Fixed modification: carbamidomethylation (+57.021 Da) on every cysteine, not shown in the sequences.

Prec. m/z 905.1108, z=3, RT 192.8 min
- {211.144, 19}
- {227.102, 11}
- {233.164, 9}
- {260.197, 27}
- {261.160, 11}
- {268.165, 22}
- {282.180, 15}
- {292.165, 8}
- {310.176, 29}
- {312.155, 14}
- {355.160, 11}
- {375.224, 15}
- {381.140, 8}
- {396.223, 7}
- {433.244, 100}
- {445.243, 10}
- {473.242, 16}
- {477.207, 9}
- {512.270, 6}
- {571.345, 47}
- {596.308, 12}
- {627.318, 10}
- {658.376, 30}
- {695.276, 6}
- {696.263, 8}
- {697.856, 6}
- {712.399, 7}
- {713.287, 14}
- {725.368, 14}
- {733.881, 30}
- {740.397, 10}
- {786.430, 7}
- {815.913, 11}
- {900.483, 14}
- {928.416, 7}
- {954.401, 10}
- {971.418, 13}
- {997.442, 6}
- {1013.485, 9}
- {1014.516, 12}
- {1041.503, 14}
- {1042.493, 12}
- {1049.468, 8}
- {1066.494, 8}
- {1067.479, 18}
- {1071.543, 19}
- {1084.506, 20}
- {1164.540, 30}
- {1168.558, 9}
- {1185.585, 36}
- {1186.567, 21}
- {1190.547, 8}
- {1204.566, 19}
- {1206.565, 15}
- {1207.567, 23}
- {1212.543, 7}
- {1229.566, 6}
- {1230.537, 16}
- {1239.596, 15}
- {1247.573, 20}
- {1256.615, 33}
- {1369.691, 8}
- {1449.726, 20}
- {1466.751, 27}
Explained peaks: 260.197 is y2, 375.224 is y3, 571.345 is y5, 658.376 is y6, 786.430 is y7, 900.483 is y8, 1014.516 is y9, 1071.543 is y10, 1185.585 is y11, 1256.615 is y12, 1369.691 is y13, 1466.751 is y14, 733.881 is y14^2+, 713.287 is b6, 971.418 is b8, 1084.506 is b9, 1247.573 is b10, 1168.558 is y11-NH3, 1239.596 is y12-NH3, 1449.726 is y14-NH3, 725.368 is y14-NH3^2+, 381.140 is b4-H2O, 695.276 is b6-H2O, 696.263 is b6-NH3, 954.401 is b8-NH3, 477.207 is b8-H2O^2+, 1066.494 is b9-H2O, 1067.479 is b9-NH3, 1229.566 is b10-H2O, 1230.537 is b10-NH3, 211.144 is int. PI, 227.102 is int. PE, 282.180 is int. PIA, 312.155 is int. PVD, 355.160 is int. PEQ, 396.223 is int. PIAN, 445.243 is int. YPIA
Ranking:
  N[Deamidated]GPEQWSK[Carbamyl]LYPIANGNNQSPVDIK 60%
  [Carbamyl]-N[Deamidated]GPEQWSKLYPIANGNNQSPVDIK 30%
  [Carbamyl]-NGPEQ[Deamidated]WSKLYPIANGNNQSPVDIK 10%
Too few site-determining ions to place the modification firmly.
From protein: Carbonic anhydrase 1 (CA1, P00915)
Residues: 12-35

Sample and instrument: Source organism: Homo sapiens. enzyme=trypsin. Fragmentation method: HCD.